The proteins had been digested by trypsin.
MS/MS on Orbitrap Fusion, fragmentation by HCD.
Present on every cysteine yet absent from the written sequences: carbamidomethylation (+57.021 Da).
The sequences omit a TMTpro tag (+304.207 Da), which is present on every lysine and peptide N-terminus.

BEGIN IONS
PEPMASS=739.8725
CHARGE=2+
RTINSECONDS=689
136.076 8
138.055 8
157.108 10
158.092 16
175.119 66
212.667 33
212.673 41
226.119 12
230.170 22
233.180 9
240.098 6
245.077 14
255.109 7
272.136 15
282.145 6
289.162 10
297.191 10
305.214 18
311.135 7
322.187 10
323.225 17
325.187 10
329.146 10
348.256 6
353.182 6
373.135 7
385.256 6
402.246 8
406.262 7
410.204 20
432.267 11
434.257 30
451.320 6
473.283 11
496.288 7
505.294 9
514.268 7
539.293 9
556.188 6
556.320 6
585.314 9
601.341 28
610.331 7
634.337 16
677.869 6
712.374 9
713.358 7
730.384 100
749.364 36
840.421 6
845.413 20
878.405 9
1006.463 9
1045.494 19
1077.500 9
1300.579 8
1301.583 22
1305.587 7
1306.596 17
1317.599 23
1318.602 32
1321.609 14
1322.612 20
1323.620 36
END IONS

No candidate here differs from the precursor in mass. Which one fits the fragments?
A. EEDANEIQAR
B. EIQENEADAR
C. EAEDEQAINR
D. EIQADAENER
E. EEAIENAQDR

Answer: C
Matched b and y fragment ions: 5 for A, 3 for B, 15 for C, 3 for D and 5 for E.

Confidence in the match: 0.99
Peaks accounted for: 157.108 (y1-H2O), 158.092 (y1-NH3), 175.119 (y1), 245.077 (int ED), 272.136 (y2-NH3), 289.162 (y2), 305.214 (intact tag), 311.135 (int EQA-H2O), 329.146 (int EQA), 373.135 (int DEQ), 402.246 (y3), 406.262 (a1), 434.257 (b1), 473.283 (y4), 505.294 (b2), 601.341 (y5), 634.337 (b3), 712.374 (y6-H2O), 713.358 (y6-NH3), 730.384 (y6), 749.364 (b4), 845.413 (y7), 878.405 (b5), 1006.463 (b6), 1045.494 (y9), 1077.500 (b7)